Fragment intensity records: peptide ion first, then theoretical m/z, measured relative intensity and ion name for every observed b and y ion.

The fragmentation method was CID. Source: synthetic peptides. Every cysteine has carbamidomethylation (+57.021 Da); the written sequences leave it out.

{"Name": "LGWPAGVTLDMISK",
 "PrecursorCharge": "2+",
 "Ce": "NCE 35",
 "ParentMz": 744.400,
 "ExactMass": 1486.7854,
 "Mz": [234.145, 347.229, 357.192, 454.245, 478.269, 482.263, 525.282, 566.308, 582.303, 593.296, 659.347, 681.372, 687.858, 706.380, 782.420, 807.428, 895.504, 906.496, 963.518, 1010.531, 1034.555, 1131.608, 1254.655, 1341.687],
 "I": [2, 1, 14, 2, 4, 2, 6, 69, 4, 5, 54, 13, 5, 5, 2, 25, 2, 6, 18, 4, 10, 100, 4, 2],
 "label": ["y2", "y3", "b3", "b4", "y4", "y9 2+", "b5", "y11 2+", "b6", "y5", "y12 2+", "b7", "y13 2+", "y6", "b8", "y7", "b9", "y8", "y9", "b10", "y10", "y11", "b12", "b13"]}

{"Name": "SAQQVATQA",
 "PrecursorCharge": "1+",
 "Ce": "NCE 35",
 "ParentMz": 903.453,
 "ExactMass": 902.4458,
 "Mz": [287.135, 415.194, 489.267, 514.262, 585.299, 617.325, 686.347, 745.384, 814.405],
 "I": [1, 4, 4, 29, 29, 4, 40, 5, 100],
 "label": ["b3", "b4", "y5", "b5", "b6", "y6", "b7", "y7", "b8"]}

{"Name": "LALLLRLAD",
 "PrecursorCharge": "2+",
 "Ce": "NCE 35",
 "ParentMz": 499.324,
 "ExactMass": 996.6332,
 "Mz": [185.128, 205.082, 298.213, 318.166, 340.745, 350.721, 397.287, 407.263, 411.297, 432.805, 442.782, 474.267, 524.381, 587.351, 680.482, 700.435, 793.566, 813.519, 864.603, 884.556],
 "I": [13, 4, 18, 5, 4, 1, 10, 23, 24, 100, 6, 22, 10, 47, 15, 28, 18, 36, 14, 4],
 "label": ["b2", "y2", "b3", "y3", "b6 2+", "y6 2+", "b7 2+", "y7 2+", "b4", "b8 2+", "y8 2+", "y4", "b5", "y5", "b6", "y6", "b7", "y7", "b8", "y8"]}

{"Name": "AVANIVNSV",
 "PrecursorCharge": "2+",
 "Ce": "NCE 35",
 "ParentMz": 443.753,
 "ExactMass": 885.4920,
 "Mz": [171.113, 205.118, 242.150, 319.161, 356.193, 418.230, 469.277, 531.314, 568.345, 645.357, 682.388, 716.394, 769.420],
 "I": [10, 15, 5, 62, 15, 82, 100, 15, 95, 6, 20, 9, 21],
 "label": ["b2", "y2", "b3", "y3", "b4", "y4", "b5", "y5", "b6", "y6", "b7", "y7", "b8"]}

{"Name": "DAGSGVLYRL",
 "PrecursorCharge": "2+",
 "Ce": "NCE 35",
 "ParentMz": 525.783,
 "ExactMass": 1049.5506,
 "Mz": [187.071, 244.093, 288.203, 331.125, 332.213, 360.724, 388.146, 404.240, 432.751, 451.266, 460.235, 468.269, 487.215, 564.350, 600.299, 663.419, 720.440, 763.362, 807.472, 864.494, 919.463],
 "I": [10, 8, 26, 18, 3, 2, 8, 3, 22, 98, 93, 11, 64, 100, 36, 20, 52, 16, 12, 26, 13],
 "label": ["b2", "b3", "y2", "b4", "y5 2+", "y6 2+", "b5", "y7 2+", "y8 2+", "y3", "b9 2+", "y9 2+", "b6", "y4", "b7", "y5", "y6", "b8", "y7", "y8", "b9"]}

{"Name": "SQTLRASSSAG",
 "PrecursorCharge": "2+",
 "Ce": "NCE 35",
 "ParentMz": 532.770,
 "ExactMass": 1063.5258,
 "Mz": [216.098, 234.108, 317.146, 321.140, 408.173, 416.220, 425.225, 430.230, 459.736, 479.210, 489.254, 495.254, 586.331, 635.311, 657.368, 744.400, 748.395, 831.432, 849.442, 918.464],
 "I": [16, 7, 4, 12, 7, 4, 3, 3, 16, 11, 3, 100, 13, 12, 13, 34, 12, 20, 49, 18],
 "label": ["b2", "y3", "b3", "y4", "y5", "b8 2+", "y9 2+", "b4", "b9 2+", "y6", "y10 2+", "b10 2+", "b5", "y7", "b6", "b7", "y8", "b8", "y9", "b9"]}

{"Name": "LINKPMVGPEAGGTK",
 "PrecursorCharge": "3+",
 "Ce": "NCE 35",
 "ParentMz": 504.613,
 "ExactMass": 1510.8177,
 "Mz": [227.175, 330.172, 349.207, 358.682, 362.203, 398.741, 408.217, 427.252, 433.241, 469.313, 475.778, 522.263, 562.283, 586.311, 643.332, 659.336, 697.407, 699.874, 716.357, 796.475, 853.496, 1043.519],
 "I": [9, 11, 1, 12, 2, 3, 2, 5, 2, 1, 2, 2, 2, 3, 100, 9, 2, 8, 8, 6, 4, 1],
 "label": ["b2", "y7 2+", "b6 2+", "y8 2+", "y4", "b7 2+", "y9 2+", "b8 2+", "y5", "b4", "b9 2+", "y11 2+", "y6", "y12 2+", "y13 2+", "y7", "b6", "y14 2+", "y8", "b7", "b8", "y11"]}

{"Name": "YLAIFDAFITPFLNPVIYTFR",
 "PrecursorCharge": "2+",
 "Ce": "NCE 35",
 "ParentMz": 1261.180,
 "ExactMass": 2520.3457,
 "Mz": [423.235, 586.298, 608.344, 635.353, 683.880, 699.382, 723.371, 790.945, 794.408, 798.451, 895.504, 941.477, 1009.547, 1031.046, 1054.561, 1087.588, 1122.631, 1155.609, 1269.699, 1366.752, 1399.730, 1467.799, 1512.814, 1580.884, 1626.857, 1727.952, 1798.989, 1822.978, 1914.016, 1936.062],
 "I": [2, 8, 1, 2, 1, 4, 2, 2, 5, 1, 15, 14, 15, 2, 15, 3, 6, 18, 2, 100, 2, 72, 3, 21, 5, 8, 3, 1, 2, 6],
 "label": ["y3", "y4", "b5", "y10 2+", "y11 2+", "y5", "b6", "y13 2+", "b7", "y6", "y7", "b8", "y8", "y17 2+", "b9", "y18 2+", "y9", "b10", "y10", "y11", "b12", "y12", "b13", "y13", "b14", "y14", "y15", "b16", "y16", "b17"]}

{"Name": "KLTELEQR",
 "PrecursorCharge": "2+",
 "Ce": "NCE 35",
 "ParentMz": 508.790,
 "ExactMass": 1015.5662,
 "Mz": [175.119, 242.186, 303.178, 343.234, 432.220, 444.743, 472.277, 545.304, 585.361, 674.347, 714.403, 775.394, 842.462, 888.479],
 "I": [3, 11, 52, 3, 11, 1, 5, 21, 3, 17, 28, 100, 3, 60],
 "label": ["y1", "b2", "y2", "b3", "y3", "y7 2+", "b4", "y4", "b5", "y5", "b6", "y6", "b7", "y7"]}